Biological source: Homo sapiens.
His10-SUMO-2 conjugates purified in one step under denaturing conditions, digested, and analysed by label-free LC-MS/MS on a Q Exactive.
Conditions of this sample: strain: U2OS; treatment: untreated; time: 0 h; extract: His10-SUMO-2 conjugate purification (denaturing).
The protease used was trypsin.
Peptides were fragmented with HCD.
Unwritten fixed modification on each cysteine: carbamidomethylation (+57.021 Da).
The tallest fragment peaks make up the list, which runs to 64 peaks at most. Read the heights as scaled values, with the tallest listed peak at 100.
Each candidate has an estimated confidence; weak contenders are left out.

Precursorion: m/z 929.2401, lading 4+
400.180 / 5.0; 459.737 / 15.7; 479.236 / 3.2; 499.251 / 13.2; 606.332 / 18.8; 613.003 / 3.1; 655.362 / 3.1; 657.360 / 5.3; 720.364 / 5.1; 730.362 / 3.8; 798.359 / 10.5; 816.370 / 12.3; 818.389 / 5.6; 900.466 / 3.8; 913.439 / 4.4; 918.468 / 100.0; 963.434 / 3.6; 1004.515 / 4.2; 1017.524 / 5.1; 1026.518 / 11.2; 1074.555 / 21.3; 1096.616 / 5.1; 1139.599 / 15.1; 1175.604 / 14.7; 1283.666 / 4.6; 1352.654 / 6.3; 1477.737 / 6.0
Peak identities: 606.332 y5; 720.364 y6 +N; 918.468 y8 +PT; 459.737 y8 2+; 1017.524 y9 +V; 1074.555 y10 +G; 1175.604 y11 +T; 400.180 b4; 499.251 b5 +V; 816.370 b8 +SET; 913.439 b9 +P; 1026.518 b10 +L; 1139.599 b11 +L; 1283.666 b13 +GS; 900.466 y8-H2O; 730.362 y14-NH3 2+; 798.359 b8-H2O; 1352.654 b14-H2O
Interpretation: VDGQVSETPLLGSSLVQNSILVDSVTGVPTNPSFQK selected as M+1 - fairly high, 90%
Modified residues: none
Molecular formula: C162H266N42O57
Intensity explained: 87%
Protein match: Cyclin-T2 (CCNT2, O60583)
Residues: 268-303
Measured neutral mass: 3712.931 Da (M+1 peak)